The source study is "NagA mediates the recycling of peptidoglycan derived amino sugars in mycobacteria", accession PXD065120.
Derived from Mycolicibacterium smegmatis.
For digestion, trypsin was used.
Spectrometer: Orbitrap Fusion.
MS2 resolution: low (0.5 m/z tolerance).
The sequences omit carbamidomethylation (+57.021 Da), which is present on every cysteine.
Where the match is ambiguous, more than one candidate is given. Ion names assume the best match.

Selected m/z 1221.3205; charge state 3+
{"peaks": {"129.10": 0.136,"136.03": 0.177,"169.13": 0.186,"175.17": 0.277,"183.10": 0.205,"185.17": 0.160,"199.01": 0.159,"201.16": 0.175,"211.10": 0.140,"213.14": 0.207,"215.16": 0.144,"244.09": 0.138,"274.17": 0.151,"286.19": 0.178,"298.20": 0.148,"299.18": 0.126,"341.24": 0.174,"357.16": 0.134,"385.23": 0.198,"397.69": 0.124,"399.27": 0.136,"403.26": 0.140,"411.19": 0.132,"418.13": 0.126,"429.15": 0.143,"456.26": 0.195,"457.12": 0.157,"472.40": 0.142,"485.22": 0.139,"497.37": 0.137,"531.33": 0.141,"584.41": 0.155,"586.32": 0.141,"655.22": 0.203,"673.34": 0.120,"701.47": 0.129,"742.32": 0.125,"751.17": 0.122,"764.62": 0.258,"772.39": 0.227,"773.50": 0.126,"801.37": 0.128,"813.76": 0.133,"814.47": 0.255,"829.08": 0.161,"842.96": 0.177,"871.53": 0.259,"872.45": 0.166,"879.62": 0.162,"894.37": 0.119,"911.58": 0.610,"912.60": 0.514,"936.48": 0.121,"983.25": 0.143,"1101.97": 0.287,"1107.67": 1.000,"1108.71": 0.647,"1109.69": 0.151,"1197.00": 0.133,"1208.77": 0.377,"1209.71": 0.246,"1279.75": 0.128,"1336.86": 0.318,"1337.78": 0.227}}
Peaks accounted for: 175.17: y1 | 418.13: y3 | 531.33: y4 | 701.47: y6 | 814.47: y7 | 911.58: y8 | 1107.67: y10 | 1208.77: y11 | 1279.75: y12 | 1336.86: y13 | 403.26: b4 | 673.34: b7 | 772.39: b8 | 764.62: b16^2 | 879.62: b18^2 | 936.48: b19^2 | 199.01: b2-H2O | 286.19: b3-H2O | 385.23: b4-H2O | 584.41: b6-H2O | 456.26: b5-H2O or y8^2 | 773.50: b8 M+1 | 1108.71: y10 M+1 | 1209.71: y11 M+1 | 1337.78: y13 M+1
Candidate sequences:
1. ESSVAQAVDLVDKGGAVMIVGVAEGATPVPLGLIQDR | 0.90
Formula: C159H269N43O53S
Intensity explained: 50%
Cleavages seen: 16 of 36
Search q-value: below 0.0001
Taxon: Mycolicibacterium smegmatis
Precursor neutral mass: 3660.940 Da
Order not shown by the fragments: E1-V4, A5-A7, D9-A16, V17-M18, V20-E24, P28-V29, G32-L33, Q35-D36